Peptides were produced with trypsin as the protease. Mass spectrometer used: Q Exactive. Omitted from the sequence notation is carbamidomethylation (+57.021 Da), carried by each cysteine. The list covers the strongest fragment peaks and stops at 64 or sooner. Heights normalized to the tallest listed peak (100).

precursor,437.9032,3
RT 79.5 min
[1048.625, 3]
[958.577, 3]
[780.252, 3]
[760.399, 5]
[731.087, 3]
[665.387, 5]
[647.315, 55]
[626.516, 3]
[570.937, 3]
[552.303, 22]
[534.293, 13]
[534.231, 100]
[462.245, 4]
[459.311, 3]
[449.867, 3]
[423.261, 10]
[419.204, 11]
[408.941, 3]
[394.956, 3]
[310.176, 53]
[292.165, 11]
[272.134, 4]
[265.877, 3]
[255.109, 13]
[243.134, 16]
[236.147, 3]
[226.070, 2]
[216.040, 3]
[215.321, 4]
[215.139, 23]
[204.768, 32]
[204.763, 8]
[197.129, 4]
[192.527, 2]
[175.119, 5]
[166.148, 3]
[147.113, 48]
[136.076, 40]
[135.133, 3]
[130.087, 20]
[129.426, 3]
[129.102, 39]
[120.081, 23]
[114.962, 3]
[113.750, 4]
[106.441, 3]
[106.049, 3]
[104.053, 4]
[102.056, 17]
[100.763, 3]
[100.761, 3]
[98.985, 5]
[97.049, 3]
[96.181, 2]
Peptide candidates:
#1 DRFDLLEIYK - 99%
Modified residues: none
Calculated monoisotopic mass: 1310.6871 Da
Error: +0.5 ppm
Intensity explained: 79%
Bond coverage: 8 of 9
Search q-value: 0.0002
Neutral mass: 1310.688 Da
Order taken from the database: D1-R2
Peak assignments: 147.11 is y(1) +K; 310.18 is y(2) +Y; 423.26 is y(3) +I; 552.30 is y(4) +E; 665.39 is y(5) +L; 272.13 is b(2) +DR; 419.20 is b(3) +F; 534.23 is b(4) +D; 647.32 is b(5) +L; 760.40 is b(6) +L; 129.10 is y(1)-H2O; 130.09 is y(1)-NH3; 292.17 is y(2)-H2O; 534.29 is y(4)-H2O; 255.11 is b(2)-NH3; 215.14 is int. LE-CO; 243.13 is int. LE; 102.06 is imm E; 120.08 is imm F; 136.08 is imm Y